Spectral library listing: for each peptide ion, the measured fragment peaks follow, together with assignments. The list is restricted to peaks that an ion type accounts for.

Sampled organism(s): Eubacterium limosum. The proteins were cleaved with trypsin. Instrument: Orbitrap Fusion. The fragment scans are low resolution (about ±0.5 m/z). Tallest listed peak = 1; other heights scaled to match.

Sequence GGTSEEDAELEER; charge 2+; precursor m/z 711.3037
285.1	0.052 "b4-H2O+"
304.3	0.167 "y2+"
414.3	0.166 "b5-H2O+"
432.3	0.047 "b5+"
433.3	0.324 "y3+"
543.2	0.066 "b6-H2O+"
546.2	0.323 "y4+"
547.4	0.066 "y4+ iso1"
561.4	0.040 "b6+"
603.8	0.123 "y10++"
645.5	0.121 "y11-H2O++"
654.4	0.142 "y11++"
675.3	0.242 "y5+"
702.5	1.000 "precursor-H2O++"
746.4	0.177 "y6+"
858.5	0.094 "b9-H2O+"
861.3	0.242 "y7+"
862.5	0.080 "y7+ iso1"
876.4	0.144 "b9+"
877.5	0.043 "b9+ iso1"
971.3	0.096 "b10-H2O+"
989.5	0.138 "b10+"
990.5	0.408 "y8+"
991.5	0.201 "y8+ iso1"
1118.6	0.105 "b11+"
1119.6	0.135 "y9+"
1120.5	0.084 "y9+ iso1"
1229.6	0.033 "b12-H2O+"
1247.4	0.057 "b12+"
ID confidence: very strong

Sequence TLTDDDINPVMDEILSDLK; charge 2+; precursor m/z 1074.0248
375.1	0.086 "y3+"
462.4	0.131 "y4+"
575.3	0.164 "y5+"
576.4	0.071 "y5+ iso1"
643.2	0.068 "b6-H2O+"
661.4	0.071 "b6+"
756.4	0.191 "b7-H2O+"
774.4	0.112 "b7+"
817.5	0.099 "y7+"
870.4	0.142 "b8-H2O+"
871.4	0.154 "b8-NH3+"
888.4	0.199 "b8+"
889.4	0.060 "b8+ iso1"
932.5	0.192 "y8+"
933.4	0.086 "y8+ iso1"
967.3	0.342 "y17++ or b9-H2O+"
1063.6	0.227 "y9+"
1064.9	0.177 "precursor-H2O++"
1162.7	0.054 "y10+"
1197.5	0.060 "b11-H2O+"
1215.5	0.095 "b11+"
1259.7	1.000 "y11+"
1260.7	0.576 "y11+ iso1"
1373.7	0.751 "y12+"
1374.8	0.429 "y12+ iso1"
1486.8	0.108 "y13+"
1572.7	0.116 "b14+"
1601.9	0.077 "y14+"
1602.9	0.075 "y14+ iso1"
1667.9	0.059 "b15-H2O+"
1685.8	0.058 "b15+"
ID confidence: very strong

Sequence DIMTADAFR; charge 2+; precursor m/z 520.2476
201.2	0.224 "a2+"
229.2	0.218 "b2+"
322.2	0.055 "y2+"
360.2	0.137 "b3+"
361.2	0.013 "b3+ iso1"
393.3	0.043 "y3+"
406.4	0.264 "y7++"
443.1	0.027 "b4-H2O+"
461.2	0.125 "b4+"
462.2	0.022 "b4+ iso1"
508.3	0.198 "y4+"
509.3	0.054 "y4+ iso1"
511.4	1.000 "precursor-H2O++"
514.2	0.056 "b5-H2O+"
532.2	0.051 "b5+"
533.3	0.015 "b5+ iso1"
579.4	0.182 "y5+"
580.4	0.043 "y5+ iso1"
647.3	0.022 "b6+"
680.4	0.335 "y6+"
681.3	0.125 "y6+ iso1"
718.4	0.031 "b7+"
719.5	0.016 "b7+ iso1"
811.4	0.664 "y7+"
812.4	0.226 "y7+ iso1"
865.4	0.034 "b8+"
866.3	0.013 "b8+ iso1"
ID confidence: very strong